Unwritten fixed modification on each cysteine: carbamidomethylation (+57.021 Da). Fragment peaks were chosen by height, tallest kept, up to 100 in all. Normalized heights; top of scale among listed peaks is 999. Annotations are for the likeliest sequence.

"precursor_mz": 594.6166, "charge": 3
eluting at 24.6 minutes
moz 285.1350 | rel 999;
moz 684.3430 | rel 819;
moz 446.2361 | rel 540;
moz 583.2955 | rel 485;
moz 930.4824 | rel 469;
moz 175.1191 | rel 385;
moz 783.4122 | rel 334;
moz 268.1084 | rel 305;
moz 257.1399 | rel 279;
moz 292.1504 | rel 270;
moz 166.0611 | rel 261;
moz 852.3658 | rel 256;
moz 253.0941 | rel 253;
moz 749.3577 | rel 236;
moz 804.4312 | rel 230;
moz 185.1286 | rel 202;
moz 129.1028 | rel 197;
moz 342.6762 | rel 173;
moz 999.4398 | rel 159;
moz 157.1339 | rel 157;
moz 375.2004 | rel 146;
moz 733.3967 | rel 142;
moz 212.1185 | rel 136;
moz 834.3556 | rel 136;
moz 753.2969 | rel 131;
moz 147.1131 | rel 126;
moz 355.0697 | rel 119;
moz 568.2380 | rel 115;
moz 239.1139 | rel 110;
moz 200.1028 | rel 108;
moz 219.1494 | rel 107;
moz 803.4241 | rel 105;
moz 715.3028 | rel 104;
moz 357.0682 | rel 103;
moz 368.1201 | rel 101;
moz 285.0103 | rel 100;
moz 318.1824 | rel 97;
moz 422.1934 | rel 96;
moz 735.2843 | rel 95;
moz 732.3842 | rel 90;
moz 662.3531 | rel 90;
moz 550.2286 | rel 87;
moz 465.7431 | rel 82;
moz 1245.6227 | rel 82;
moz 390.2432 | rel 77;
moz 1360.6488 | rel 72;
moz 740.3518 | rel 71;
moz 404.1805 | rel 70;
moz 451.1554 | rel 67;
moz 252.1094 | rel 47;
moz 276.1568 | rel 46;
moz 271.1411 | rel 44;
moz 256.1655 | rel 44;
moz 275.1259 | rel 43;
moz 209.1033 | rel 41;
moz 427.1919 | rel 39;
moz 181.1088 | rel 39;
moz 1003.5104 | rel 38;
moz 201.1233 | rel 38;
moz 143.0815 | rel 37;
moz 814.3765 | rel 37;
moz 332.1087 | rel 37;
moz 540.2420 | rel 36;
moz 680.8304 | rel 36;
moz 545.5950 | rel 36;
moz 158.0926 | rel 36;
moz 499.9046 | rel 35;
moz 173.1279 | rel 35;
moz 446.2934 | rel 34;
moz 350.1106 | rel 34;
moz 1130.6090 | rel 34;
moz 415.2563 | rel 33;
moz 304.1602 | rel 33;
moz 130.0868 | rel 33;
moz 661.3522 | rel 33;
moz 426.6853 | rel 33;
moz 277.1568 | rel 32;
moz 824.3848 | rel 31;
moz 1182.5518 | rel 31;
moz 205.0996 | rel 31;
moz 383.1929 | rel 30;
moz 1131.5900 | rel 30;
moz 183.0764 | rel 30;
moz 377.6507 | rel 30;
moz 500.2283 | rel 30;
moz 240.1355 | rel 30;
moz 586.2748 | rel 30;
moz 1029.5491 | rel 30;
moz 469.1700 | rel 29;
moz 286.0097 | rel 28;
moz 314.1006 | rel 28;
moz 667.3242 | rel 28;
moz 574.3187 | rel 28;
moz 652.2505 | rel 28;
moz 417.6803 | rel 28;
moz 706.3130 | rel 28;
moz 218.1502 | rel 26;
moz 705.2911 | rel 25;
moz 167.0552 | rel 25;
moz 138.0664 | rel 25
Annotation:
- b2+, 285.1350
- y6+, 684.3430
- y4+, 446.2361
- y5+, 583.2955
- y8+, 930.4824
- y1+, 175.1191
- y7+, 783.4122
- a2+, 257.1399
- y5++, 292.1504
- b7+, 852.3658
- int(HD), 253.0941
- y13++, 749.3577
- y6++, 342.6762
- b8+, 999.4398
- y3+, 375.2004
- b7-H2O+, 834.3556
- b6+, 753.2969
- int(TH), 239.1139
- int(HDD), 368.1201
- b3+, 422.1934
- b6-H2O+, 735.2843
- y8++, 465.7431
- y11+, 1245.6227
- y12+, 1360.6488
- y13-H2O++, 740.3518
- b3-H2O+, 404.1805
- int(HH), 275.1259
- int(HA), 209.1033
- int(HA-CO), 181.1088
- int(TV), 201.1233
- int(AA), 143.0815
- int(DDT), 332.1087
- y12++, 680.8304
- y14+++, 545.5950
- y1-NH3+, 158.0926
- y13+++, 499.9046
- int(TV-CO), 173.1279
- y10+, 1130.6090
- y2+, 304.1602
- b7++, 426.6853
- y9+, 1029.5491
- int(HDDT), 469.1700
- int(DDT-H2O), 314.1006
- y6-NH3+, 667.3242
- b5+, 652.2505
- b7-H2O++, 417.6803
Best match: FHHDDTVFVTHAAER, probability 0.99
Mods: none
Calculated mass: 1780.8281 Da
Intensity explained: 65%
Protein: SufBD protein (Pden_3967, A1B939)
Protein positions: 300-314

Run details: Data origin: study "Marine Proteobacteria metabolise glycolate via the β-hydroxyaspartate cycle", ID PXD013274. Organism: Paracoccus denitrificans PD1222. Conditions of this sample: strain: PD1222; material: cells; time: mid-exponential phase; extract: SDS lysate, tryptic peptides (SP3). The protease here was trypsin. For these measurements the instrument was Q Exactive.